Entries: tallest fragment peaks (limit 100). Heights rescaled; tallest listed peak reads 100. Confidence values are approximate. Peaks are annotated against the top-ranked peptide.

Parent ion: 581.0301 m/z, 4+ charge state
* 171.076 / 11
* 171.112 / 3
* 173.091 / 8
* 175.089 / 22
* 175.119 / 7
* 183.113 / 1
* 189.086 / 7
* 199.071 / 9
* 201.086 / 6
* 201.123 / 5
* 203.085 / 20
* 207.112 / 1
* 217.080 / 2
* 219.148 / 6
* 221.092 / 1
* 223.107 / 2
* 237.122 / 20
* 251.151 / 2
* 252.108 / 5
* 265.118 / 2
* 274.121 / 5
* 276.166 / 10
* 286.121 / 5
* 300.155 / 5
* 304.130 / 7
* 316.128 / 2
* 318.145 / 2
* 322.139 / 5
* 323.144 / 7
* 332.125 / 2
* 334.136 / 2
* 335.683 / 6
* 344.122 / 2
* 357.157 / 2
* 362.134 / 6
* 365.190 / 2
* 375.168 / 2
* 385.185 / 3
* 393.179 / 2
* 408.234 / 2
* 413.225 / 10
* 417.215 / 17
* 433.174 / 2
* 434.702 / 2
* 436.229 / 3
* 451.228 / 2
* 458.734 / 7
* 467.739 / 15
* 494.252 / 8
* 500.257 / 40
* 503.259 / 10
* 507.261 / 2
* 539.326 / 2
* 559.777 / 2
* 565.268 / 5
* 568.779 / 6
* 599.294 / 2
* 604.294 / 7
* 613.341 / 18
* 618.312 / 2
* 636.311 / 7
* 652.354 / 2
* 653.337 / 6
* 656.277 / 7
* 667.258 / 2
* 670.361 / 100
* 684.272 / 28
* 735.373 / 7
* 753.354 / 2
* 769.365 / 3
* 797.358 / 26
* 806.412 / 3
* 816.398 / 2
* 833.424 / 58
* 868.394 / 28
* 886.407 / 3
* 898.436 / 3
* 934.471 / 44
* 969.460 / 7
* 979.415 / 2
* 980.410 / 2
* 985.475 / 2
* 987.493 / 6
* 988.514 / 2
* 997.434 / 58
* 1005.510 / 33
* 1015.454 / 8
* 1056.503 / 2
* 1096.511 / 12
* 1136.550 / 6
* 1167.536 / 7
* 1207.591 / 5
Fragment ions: 670.361 -> y6, 997.434 -> b9-H2O, 833.424 -> y7, 934.471 -> y8, 500.257 -> y4, 1005.510 -> y9, 868.394 -> b8-H2O, 684.272 -> b6-H2O, 797.358 -> b7-H2O, 175.089 -> internal AM-CO, 203.085 -> internal AM, 237.122 -> internal TY-CO, 613.341 -> y5, 417.215 -> y7++, 467.739 -> y8++, 503.259 -> y9++, 413.225 -> y3, 276.166 -> y2, 199.071 -> b2-H2O, 173.091 -> internal AT, 494.252 -> y9-H2O++, 1015.454 -> b9, 175.119 -> y1, 304.130 -> internal MAT, 458.734 -> y8-H2O++, 323.144 -> internal ANH, 1167.536 -> b11-H2O, 604.294 -> y11++, 189.086 -> a2, 362.134 -> b3-H2O, 568.779 -> y10++, 335.683 -> y6++, 987.493 -> y9-H2O, 1136.550 -> y10, 201.086 -> internal AE, 653.337 -> y6-NH3, 252.108 -> internal NH, 274.121 -> internal AMA, 300.155 -> internal AEV, 1207.591 -> y11, 286.121 -> internal MAT-H2O, 322.139 -> internal SYA, 201.123 -> internal LS, 886.407 -> b8, 436.229 -> internal ANHL, 171.112 -> internal VA, 434.702 -> b8-H2O++, 393.179 -> internal ATYG, 652.354 -> y6-H2O, 816.398 -> y7-NH3, 451.228 -> internal HLAE, 217.080 -> b2, 375.168 -> internal AMAT, 365.190 -> internal NHL, 559.777 -> y10-H2O++, 265.118 -> internal TY, 251.151 -> internal HL, 433.174 -> b4-H2O, 221.092 -> internal YG, 183.113 -> internal LS-H2O
Proposed peptide: ESYANHLAEVAMATYGLSHTR - probable, 90%
Theoretical neutral mass: 2320.0906 Da
Bond coverage: 14 of 20
Neutral mass: 2320.091 Da

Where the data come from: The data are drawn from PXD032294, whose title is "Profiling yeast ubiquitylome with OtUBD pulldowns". Taxonomy: Saccharomyces cerevisiae. Sample conditions: material: whole cell lysate, affinity pulldown eluate; medium: YPD; time: mid-exponential phase. The protease used was trypsin. Instrument = Q Exactive.